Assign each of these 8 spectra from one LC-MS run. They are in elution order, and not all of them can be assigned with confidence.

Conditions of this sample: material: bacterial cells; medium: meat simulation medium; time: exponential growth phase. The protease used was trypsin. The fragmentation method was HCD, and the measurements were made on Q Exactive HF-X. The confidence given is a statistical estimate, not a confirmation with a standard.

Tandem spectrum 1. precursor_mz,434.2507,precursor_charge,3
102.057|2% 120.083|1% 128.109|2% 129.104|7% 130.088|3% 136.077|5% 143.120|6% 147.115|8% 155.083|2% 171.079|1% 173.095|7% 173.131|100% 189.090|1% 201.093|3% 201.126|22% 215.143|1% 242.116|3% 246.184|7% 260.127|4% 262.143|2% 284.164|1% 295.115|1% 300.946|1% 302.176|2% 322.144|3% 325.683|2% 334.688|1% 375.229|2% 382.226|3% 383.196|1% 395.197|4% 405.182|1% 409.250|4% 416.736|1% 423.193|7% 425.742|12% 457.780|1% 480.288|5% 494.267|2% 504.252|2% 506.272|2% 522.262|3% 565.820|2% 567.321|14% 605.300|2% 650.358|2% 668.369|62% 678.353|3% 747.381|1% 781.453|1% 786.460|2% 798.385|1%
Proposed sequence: GLSEKEQLQIR - 70%
Assignments: {"786.460": "y6", "457.780": "y7++", "565.820": "y9++", "143.120": "a2", "102.057": "imm. E"}

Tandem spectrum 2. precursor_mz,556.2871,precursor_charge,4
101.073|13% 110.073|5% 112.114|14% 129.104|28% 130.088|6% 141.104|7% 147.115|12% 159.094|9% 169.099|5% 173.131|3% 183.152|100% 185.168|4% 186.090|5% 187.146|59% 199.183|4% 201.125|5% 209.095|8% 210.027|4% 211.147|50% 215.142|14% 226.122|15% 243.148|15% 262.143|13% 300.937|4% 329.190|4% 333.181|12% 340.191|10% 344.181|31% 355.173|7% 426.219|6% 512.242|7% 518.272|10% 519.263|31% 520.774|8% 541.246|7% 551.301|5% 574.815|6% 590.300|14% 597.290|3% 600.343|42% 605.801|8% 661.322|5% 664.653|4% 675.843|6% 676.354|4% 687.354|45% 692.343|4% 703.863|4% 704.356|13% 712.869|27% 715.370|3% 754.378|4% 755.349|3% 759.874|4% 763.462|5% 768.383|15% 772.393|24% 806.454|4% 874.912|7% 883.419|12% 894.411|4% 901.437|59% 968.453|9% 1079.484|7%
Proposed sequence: TINKPQDTHISDGQPAWADK - 90%
Order not shown by the fragments: T1-I2, P5-H9, S11-D12
Assignments: {"147.115": "y1", "262.143": "y2", "333.181": "y3", "519.263": "y4", "590.300": "y5", "687.354": "y6", "344.181": "y6++", "883.419": "y16++", "215.142": "b2", "329.190": "b3", "518.272": "b9++", "574.815": "b10++", "675.843": "b12++", "704.356": "b13++", "768.383": "b14++", "129.104": "y1-H2O", "130.088": "y1-NH3", "874.912": "y16-NH3++", "759.874": "b14-NH3++", "187.146": "a2", "426.219": "internal-PAWA", "541.246": "internal-PAWAD", "692.343": "internal-PQDTHI", "101.073": "imm. Q", "110.073": "imm. H", "159.094": "imm. W"}

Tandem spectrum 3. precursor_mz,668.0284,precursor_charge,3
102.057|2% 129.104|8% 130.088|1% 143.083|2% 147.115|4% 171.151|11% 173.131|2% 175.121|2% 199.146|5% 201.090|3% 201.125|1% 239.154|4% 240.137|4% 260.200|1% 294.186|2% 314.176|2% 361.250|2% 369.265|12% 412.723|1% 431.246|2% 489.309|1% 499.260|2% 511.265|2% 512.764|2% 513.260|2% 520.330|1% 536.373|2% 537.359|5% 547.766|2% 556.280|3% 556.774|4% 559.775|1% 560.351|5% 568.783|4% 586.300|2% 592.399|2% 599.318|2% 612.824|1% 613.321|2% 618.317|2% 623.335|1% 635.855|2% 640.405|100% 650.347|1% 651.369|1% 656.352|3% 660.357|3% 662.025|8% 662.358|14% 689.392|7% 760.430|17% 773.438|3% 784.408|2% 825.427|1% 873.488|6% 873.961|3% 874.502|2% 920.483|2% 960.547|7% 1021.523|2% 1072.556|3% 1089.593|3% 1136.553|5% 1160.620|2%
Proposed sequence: QKAEDKAAAESLAEAQTLK - 99%
Order not shown by the fragments: Q1-A8, S11-L12
Assignments: {"147.115": "y1", "260.200": "y2", "361.250": "y3", "489.309": "y4", "560.351": "y5", "689.392": "y6", "760.430": "y7", "960.547": "y9", "1089.593": "y10", "1160.620": "y11", "129.104": "y1-H2O", "130.088": "y1-NH3", "1072.556": "y10-NH3", "239.154": "b2-H2O", "240.137": "b2-NH3", "825.427": "b8-NH3", "412.723": "b8-H2O++", "512.764": "b10-H2O++", "513.260": "b10-NH3++", "556.280": "b11-H2O++", "556.774": "b11-NH3++", "612.824": "b12-H2O++", "662.025": "p-H2O+++", "662.358": "p-NH3+++", "102.057": "imm. E"}
Another precursor seems to contribute: VVDTM(ox)ITQHFK/2 at m/z 667.85, with b2 199.146, y2 294.186, b3 314.176, y3 431.246, y5 660.357, y6 773.438, y7 920.483, y8 1021.523, y9 1136.553

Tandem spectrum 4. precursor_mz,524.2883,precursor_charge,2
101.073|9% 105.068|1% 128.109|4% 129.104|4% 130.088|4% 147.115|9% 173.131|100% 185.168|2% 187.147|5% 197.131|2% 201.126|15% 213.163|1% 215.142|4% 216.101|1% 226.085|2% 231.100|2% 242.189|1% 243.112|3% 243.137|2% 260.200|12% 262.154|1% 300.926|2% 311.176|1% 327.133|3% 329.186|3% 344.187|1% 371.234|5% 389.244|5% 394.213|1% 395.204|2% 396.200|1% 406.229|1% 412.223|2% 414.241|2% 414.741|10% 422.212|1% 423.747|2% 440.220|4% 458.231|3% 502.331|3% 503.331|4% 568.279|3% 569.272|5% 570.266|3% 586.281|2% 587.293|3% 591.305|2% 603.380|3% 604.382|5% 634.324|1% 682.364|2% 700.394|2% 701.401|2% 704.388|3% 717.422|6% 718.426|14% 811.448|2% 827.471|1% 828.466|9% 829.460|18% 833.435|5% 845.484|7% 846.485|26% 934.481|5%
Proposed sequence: ITELTDDLK - 90%
Order not shown by the fragments: T5-D7
Assignments: {"147.115": "y1", "260.200": "y2", "591.305": "y5", "704.388": "y6", "833.435": "y7", "934.481": "y8", "215.142": "b2", "344.187": "b3", "129.104": "y1-H2O", "130.088": "y1-NH3", "242.189": "y2-H2O", "197.131": "b2-H2O", "187.147": "a2"}
Another precursor seems to contribute: SIQNTLEIK/2 at m/z 523.30, with b2 201.126, b3 329.186, y3 389.244, y4 502.331, y5 603.380, y6 717.422, y7 845.484

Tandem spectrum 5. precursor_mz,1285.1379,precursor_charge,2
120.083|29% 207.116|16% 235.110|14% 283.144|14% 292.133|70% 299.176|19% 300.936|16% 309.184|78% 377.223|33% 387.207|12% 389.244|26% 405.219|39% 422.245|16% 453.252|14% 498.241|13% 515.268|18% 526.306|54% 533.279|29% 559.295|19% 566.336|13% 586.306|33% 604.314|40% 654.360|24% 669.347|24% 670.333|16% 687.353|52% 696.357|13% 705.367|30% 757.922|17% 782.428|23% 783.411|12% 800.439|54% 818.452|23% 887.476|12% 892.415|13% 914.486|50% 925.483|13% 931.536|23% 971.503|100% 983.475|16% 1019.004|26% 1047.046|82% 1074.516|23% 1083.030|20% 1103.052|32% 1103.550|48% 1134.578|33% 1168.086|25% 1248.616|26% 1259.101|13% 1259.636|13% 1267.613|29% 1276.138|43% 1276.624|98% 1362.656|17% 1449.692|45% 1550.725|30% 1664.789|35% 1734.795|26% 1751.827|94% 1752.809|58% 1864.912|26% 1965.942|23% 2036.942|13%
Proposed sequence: SFGLQATISNTSNNYGPYQHIEK - 99%
Order not shown by the fragments: S1-F2, P17-Y18, I21-K23
Assignments: {"389.244": "y3", "526.306": "y4", "654.360": "y5", "914.486": "y7", "971.503": "y8", "1134.578": "y9", "1248.616": "y10", "1362.656": "y11", "1449.692": "y12", "1550.725": "y13", "1664.789": "y14", "1751.827": "y15", "1864.912": "y16", "1965.942": "y17", "983.475": "y17++", "1019.004": "y18++", "1083.030": "y19++", "1168.086": "y21++", "235.110": "b2", "292.133": "b3", "405.219": "b4", "533.279": "b5", "604.314": "b6", "705.367": "b7", "818.452": "b8", "1734.795": "y15-NH3", "1074.516": "y19-NH3++", "387.207": "b4-H2O", "515.268": "b5-H2O", "586.306": "b6-H2O", "687.353": "b7-H2O", "800.439": "b8-H2O", "887.476": "b9-H2O", "1103.550": "b11-NH3", "207.116": "a2", "377.223": "a4", "1276.138": "p-H2O++", "1276.624": "p-NH3++", "299.176": "internal-GLQ", "120.083": "imm. F"}

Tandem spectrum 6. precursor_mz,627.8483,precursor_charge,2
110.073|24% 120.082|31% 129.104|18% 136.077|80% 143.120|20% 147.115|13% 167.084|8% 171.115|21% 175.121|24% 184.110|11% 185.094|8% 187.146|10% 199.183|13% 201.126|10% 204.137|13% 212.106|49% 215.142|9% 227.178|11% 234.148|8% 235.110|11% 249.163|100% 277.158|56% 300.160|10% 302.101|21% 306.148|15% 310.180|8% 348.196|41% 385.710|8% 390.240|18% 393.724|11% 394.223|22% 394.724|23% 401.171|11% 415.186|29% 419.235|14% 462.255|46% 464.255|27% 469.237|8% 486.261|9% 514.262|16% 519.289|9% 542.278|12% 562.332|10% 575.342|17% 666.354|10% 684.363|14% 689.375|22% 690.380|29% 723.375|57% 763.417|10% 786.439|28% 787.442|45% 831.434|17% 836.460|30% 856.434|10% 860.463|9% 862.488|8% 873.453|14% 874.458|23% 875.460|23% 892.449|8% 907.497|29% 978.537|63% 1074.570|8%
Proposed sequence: LYAALGFESVGK - 99%
Order not shown by the fragments: L1-Y2, S9-V10
Assignments: {"147.115": "y1", "204.137": "y2", "390.240": "y4", "519.289": "y5", "666.354": "y6", "723.375": "y7", "836.460": "y8", "907.497": "y9", "978.537": "y10", "277.158": "b2", "348.196": "b3", "419.235": "b4", "129.104": "y1-H2O", "249.163": "a2", "306.148": "internal-YAA", "120.082": "imm. F", "136.077": "imm. Y"}
Another precursor seems to contribute: VAAYHFTTLSPNIGMVR/3 at m/z 626.34, with b2 171.115, y1 175.121, y4 462.255, b5 542.278, y5 575.342, y7 786.439

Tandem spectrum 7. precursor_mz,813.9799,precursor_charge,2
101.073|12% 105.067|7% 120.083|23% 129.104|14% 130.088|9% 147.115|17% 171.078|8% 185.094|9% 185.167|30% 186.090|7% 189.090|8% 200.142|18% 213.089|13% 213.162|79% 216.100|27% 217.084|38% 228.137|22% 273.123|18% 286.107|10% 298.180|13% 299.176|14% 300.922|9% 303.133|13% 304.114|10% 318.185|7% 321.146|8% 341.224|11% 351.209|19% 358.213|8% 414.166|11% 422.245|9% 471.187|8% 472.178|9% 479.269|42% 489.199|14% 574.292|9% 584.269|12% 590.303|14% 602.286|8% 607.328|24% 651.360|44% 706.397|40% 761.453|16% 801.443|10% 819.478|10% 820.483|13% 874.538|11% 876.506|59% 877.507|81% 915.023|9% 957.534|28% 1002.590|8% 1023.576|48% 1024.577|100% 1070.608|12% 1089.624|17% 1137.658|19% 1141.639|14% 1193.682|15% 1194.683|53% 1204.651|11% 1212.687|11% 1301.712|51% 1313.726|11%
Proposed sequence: VLLPDSGAITIIESAK - 99%
Order not shown by the fragments: V1-L2, G7-A8, T10-A15
Assignments: {"147.115": "y1", "761.453": "y7", "874.538": "y8", "1002.590": "y10", "1089.624": "y11", "1204.651": "y12", "1301.712": "y13", "651.360": "y13++", "213.162": "b2", "129.104": "y1-H2O", "130.088": "y1-NH3", "200.142": "y2-H2O", "185.167": "a2", "216.100": "internal-SGA"}
Another precursor seems to contribute: TDSQGLFGIVQGAGFK/2 at m/z 812.93, with b2 217.084, y3 351.209, y4 422.245, y5 479.269, b5 489.199, b6 602.286, y6 607.328, y7 706.397, y8 819.478, y9 876.506, y10 1023.576, y12 1193.682

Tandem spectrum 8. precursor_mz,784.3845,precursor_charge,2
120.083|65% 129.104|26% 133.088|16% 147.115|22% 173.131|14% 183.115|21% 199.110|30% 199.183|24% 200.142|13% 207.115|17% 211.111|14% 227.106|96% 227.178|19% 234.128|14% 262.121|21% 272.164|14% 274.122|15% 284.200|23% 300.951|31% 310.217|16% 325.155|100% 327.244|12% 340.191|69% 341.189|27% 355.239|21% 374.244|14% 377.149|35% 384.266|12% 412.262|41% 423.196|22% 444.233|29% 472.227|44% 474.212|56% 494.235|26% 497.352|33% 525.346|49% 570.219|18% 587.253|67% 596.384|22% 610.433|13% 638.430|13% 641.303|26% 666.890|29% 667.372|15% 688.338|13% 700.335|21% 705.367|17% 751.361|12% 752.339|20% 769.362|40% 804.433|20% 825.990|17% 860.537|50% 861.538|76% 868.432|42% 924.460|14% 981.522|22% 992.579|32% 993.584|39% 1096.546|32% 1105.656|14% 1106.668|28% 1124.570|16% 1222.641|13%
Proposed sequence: (pyro)-QVNFDLVQFAM(ox)EK - 99%
Order not shown by the fragments: Q1-V2, M11-E12
Assignments: {"147.115": "y1", "423.196": "y3", "494.235": "y4", "641.303": "y5", "769.362": "y6", "868.432": "y7", "981.522": "y8", "1096.546": "y9", "211.111": "b2", "325.155": "b3", "472.227": "b4", "587.253": "b5", "700.335": "b6", "129.104": "y1-H2O", "705.367": "y6-CH4SO", "751.361": "y6-H2O", "752.339": "y6-NH3", "804.433": "y7-CH4SO", "570.219": "b5-NH3", "183.115": "a2", "444.233": "a4", "377.149": "internal-NFD", "120.083": "imm. F"}